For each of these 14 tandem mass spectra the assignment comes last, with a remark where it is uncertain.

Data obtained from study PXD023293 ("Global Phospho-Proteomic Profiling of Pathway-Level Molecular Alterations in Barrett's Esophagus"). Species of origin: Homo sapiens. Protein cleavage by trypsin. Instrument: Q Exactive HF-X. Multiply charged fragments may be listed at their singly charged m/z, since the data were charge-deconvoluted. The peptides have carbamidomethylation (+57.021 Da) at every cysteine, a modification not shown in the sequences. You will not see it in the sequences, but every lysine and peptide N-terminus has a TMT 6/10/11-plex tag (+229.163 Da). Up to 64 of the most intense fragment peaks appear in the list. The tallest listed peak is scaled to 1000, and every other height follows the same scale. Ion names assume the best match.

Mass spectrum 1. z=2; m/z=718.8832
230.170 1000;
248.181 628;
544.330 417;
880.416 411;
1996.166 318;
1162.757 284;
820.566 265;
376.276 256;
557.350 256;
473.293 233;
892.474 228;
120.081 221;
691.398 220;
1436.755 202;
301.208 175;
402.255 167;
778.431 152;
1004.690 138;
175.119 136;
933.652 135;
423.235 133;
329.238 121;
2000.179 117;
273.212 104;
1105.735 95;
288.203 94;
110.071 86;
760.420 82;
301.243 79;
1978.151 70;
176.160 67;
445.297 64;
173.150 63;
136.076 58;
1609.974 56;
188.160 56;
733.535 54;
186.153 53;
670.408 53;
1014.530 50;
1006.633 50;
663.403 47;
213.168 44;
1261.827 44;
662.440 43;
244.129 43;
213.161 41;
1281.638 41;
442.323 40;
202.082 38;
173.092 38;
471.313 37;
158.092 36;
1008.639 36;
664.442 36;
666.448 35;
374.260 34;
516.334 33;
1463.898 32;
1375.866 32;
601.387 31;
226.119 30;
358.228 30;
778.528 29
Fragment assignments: 175.119 = y1 +R | 423.235 = y3 +FT | 880.416 = y8 | 329.238 = b1 +V | 442.323 = b2 +L | 557.350 = b3 +D | 1014.530 = b8 | 158.092 = y1-NH3 | 301.243 = a1 | 1436.755 = prec | 120.081 = imm. F | 230.170 = whole tag
Best candidate: VLDPASSDFTR (low)

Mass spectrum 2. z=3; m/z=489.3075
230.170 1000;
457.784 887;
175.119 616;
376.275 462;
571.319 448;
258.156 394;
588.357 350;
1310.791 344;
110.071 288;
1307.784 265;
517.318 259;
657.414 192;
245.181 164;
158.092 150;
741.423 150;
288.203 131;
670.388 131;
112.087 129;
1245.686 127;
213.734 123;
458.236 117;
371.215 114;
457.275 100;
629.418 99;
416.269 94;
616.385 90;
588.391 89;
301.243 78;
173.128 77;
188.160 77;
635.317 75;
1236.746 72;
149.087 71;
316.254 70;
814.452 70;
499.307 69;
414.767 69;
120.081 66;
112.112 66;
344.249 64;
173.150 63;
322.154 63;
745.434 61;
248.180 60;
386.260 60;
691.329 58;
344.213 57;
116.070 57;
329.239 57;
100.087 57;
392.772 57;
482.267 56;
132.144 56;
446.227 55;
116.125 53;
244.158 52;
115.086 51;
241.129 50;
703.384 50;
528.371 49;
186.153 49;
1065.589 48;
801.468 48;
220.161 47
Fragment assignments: none
Best candidate: no peptide assigned

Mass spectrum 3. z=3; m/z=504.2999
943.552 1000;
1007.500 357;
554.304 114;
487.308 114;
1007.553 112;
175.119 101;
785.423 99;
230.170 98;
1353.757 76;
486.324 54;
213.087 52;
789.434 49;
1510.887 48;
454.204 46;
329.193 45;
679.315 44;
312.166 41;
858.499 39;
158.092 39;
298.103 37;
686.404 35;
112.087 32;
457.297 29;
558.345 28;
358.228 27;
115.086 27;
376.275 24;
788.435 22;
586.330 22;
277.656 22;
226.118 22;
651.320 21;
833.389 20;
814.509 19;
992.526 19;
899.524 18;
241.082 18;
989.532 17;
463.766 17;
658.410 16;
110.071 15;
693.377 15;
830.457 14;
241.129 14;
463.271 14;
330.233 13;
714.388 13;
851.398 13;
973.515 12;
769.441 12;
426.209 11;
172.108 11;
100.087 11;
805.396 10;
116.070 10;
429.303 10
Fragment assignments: 376.275 = y1 +K | 463.271 = y5²⁺ | 457.297 = b2 +VQ | 586.330 = b3 +E | 714.388 = b4 +Q | 1007.553 = b6 +HR | 486.324 = y2-H2O | 487.308 = y2-NH3 | 989.532 = b6-H2O | 429.303 = a2 | 558.345 = a3 | 686.404 = a4 | 1510.887 = prec | 110.071 = imm. H | 112.087 = imm. R-NH3 | 230.170 = whole tag
Best candidate: VQEQHRQK (medium)

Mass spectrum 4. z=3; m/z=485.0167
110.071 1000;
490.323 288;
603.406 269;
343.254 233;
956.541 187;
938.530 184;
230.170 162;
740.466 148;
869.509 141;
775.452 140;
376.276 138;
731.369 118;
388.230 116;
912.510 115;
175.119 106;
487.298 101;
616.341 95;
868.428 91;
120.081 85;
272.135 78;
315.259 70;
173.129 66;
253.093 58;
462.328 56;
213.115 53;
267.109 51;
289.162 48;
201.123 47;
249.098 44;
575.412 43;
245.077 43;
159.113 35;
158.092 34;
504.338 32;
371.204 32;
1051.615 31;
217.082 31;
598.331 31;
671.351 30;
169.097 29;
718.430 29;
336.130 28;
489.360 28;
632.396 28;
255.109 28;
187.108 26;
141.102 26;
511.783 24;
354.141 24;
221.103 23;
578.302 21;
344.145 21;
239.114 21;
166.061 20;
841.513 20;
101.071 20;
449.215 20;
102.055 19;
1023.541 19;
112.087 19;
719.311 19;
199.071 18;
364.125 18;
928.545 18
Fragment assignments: none
Best candidate: unassigned

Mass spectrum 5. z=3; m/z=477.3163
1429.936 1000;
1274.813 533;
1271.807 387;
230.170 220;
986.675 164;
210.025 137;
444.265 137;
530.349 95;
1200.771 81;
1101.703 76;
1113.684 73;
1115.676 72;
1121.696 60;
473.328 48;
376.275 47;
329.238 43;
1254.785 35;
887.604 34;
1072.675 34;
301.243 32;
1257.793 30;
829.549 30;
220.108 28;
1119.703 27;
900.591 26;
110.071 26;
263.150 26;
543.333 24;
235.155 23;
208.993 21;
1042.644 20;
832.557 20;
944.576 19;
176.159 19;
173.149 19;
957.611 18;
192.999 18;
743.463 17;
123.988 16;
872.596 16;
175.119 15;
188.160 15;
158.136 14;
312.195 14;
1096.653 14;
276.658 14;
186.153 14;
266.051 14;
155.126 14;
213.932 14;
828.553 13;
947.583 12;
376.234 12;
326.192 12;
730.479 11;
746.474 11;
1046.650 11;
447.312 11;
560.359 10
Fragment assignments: 376.275 = y1 +K | 473.328 = y2 +P | 530.349 = y3 +G | 887.604 = y4 +K | 986.675 = y5 +V | 1101.703 = y6 +D | 329.238 = b1 +V | 444.265 = b2 +D | 543.333 = b3 +V | 900.591 = b4 +K | 957.611 = b5 +G | 301.243 = a1 | 872.596 = a4 | 1429.936 = prec | 230.170 = whole tag
Best candidate: VDVKGPK (fairly high)
Backbone bonds with an ion: 6 of 6

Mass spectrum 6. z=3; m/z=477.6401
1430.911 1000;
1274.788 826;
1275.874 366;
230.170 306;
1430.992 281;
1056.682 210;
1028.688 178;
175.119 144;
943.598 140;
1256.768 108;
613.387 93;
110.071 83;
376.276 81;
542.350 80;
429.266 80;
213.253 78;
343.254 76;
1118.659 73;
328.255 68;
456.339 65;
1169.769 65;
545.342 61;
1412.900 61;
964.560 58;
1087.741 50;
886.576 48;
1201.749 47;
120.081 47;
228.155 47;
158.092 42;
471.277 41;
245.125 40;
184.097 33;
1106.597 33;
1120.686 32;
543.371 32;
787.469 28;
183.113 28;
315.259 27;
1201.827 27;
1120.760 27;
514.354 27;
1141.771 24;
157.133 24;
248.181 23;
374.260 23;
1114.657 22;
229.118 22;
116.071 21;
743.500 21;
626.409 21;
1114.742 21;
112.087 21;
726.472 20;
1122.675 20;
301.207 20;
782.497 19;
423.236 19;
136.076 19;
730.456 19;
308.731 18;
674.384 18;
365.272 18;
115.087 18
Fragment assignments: 175.119 = y1 +R | 545.342 = y5 | 674.384 = y6 +E | 787.469 = y7 +L | 886.576 = b4 | 943.598 = b5 +G | 1056.682 = b6 +L | 1169.769 = b7 +L | 158.092 = y1-NH3 | 245.125 = y2-NH3 | 1028.688 = a6 | 1141.771 = a7 | 1430.911 = prec | 112.087 = imm. R-NH3 | 230.170 = whole tag
Best candidate: GKLEGLLSR (fairly high)
Backbone bonds with an ion: 7 of 8
Protein match: 5-oxoprolinase (OPLAH, O14841)
Location: 174-182

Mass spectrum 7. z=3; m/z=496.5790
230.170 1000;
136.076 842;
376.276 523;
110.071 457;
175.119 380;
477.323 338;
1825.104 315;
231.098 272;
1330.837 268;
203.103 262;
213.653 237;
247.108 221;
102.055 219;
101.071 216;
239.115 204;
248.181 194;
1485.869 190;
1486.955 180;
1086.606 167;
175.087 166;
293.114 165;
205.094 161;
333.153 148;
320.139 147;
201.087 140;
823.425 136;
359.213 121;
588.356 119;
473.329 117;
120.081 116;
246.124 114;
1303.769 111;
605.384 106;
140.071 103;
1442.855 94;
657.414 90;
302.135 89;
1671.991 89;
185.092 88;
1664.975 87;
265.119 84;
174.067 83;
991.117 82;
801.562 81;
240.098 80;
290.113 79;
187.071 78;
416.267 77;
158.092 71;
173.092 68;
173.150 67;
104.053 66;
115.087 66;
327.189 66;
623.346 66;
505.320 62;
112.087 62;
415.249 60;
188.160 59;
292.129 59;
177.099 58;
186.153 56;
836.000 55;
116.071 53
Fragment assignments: none
Best candidate: unassigned

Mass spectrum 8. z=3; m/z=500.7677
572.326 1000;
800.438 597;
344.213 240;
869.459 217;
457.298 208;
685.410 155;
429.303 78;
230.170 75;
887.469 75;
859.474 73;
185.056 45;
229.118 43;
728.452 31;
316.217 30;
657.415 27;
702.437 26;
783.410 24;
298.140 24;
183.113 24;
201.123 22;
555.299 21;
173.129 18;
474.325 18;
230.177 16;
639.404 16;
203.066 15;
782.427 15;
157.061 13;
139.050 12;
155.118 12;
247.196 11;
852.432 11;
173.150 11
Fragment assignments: none
Best candidate: no confident match

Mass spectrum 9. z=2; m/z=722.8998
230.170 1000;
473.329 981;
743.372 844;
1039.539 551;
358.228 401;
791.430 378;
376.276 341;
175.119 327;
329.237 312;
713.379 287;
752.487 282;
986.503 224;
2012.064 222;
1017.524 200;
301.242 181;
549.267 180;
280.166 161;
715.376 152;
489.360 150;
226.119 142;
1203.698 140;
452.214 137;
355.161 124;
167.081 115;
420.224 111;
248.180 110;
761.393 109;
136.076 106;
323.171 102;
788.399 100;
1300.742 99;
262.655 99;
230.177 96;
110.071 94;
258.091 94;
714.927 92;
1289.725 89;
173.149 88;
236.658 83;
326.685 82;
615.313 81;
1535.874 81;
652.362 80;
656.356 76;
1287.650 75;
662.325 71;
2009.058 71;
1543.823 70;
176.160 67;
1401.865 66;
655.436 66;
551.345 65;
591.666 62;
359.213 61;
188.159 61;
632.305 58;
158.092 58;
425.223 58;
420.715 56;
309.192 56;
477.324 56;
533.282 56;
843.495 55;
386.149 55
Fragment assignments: none
Best candidate: no confident match

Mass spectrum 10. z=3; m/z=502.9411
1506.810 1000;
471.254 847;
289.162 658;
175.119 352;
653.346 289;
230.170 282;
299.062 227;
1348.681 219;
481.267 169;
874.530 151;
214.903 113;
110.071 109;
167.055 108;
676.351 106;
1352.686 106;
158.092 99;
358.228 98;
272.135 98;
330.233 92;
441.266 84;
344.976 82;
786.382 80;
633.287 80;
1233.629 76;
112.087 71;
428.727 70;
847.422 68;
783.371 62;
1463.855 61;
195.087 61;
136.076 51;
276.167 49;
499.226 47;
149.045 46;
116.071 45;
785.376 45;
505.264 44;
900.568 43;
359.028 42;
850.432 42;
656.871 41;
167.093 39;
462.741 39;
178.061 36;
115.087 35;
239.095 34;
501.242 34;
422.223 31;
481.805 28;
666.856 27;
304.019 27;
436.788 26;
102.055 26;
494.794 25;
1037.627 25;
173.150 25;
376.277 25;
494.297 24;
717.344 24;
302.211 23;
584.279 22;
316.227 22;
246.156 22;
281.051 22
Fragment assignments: 175.119 = y1 +R | 316.227 = y3²⁺ +KV | 874.530 = y5 +NE | 633.287 = b3 +CQD | 1233.629 = b6 +NEK | 666.856 = b7²⁺ +V | 158.092 = y1-NH3 | 1506.810 = prec | 102.055 = imm. E | 112.087 = imm. R-NH3 | 230.170 = whole tag
Best candidate: CQDNEKVR (low)

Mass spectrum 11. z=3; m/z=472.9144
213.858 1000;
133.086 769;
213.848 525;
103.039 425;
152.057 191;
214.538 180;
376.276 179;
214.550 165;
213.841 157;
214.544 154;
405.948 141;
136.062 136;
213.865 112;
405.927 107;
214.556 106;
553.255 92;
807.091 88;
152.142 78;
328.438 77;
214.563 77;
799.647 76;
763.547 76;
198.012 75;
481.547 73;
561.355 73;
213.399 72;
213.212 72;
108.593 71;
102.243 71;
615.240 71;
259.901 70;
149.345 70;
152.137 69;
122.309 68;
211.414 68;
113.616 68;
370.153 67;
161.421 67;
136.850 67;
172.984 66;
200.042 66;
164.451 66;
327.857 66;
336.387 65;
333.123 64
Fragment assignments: none
Best candidate: not identified

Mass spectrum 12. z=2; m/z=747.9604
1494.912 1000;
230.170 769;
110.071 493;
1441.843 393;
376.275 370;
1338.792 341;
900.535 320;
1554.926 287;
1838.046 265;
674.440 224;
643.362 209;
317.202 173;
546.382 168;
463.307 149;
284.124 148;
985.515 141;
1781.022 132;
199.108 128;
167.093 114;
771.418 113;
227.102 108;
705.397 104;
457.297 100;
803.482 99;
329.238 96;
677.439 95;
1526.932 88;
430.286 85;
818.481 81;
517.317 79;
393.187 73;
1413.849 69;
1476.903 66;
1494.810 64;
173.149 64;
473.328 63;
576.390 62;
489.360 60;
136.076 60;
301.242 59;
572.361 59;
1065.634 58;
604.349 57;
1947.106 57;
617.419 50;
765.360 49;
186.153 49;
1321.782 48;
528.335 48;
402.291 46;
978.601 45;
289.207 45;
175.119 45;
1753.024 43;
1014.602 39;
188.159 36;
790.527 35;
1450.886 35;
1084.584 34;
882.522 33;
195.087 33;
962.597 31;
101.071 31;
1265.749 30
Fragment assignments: 376.275 = y1 +K | 463.307 = y2 +S | 677.439 = y4 +LT | 329.238 = b1 +V | 604.349 = b4 +SST | 818.481 = b6 +LT | 1014.602 = b8-H2O | 301.242 = a1 | 1494.912 = prec | 230.170 = whole tag
Best candidate: VSSTLTLTSK (low); alternatively VSTSLTLTSK (very low)
The order of two neighbouring residues is in doubt.

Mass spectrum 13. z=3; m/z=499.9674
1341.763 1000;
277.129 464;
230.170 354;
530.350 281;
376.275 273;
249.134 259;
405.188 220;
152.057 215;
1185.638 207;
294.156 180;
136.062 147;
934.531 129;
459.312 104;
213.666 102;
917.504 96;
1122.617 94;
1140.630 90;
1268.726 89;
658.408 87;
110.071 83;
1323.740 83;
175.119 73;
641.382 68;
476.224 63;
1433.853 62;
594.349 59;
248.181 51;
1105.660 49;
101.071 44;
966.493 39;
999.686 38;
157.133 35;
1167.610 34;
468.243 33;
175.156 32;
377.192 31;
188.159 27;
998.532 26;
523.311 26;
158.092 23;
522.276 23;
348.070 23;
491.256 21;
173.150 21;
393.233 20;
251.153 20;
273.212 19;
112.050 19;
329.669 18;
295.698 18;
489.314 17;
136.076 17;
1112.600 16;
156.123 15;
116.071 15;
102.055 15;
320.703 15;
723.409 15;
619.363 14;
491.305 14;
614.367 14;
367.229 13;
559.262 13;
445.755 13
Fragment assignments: none
Best candidate: unknown

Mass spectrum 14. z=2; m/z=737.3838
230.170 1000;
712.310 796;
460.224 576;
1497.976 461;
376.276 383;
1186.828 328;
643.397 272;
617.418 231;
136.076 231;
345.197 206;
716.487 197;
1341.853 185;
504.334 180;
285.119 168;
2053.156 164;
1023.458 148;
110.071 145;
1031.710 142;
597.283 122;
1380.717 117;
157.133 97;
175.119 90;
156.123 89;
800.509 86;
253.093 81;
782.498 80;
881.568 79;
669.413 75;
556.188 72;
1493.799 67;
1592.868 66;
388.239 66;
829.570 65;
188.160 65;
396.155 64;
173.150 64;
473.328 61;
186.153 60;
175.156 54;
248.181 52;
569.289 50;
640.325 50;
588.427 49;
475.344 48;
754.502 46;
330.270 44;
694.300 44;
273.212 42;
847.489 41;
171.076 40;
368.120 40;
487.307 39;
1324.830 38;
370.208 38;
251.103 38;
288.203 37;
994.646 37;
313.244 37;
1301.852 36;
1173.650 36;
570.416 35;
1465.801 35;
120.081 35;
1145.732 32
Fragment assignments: none
Best candidate: no reliable match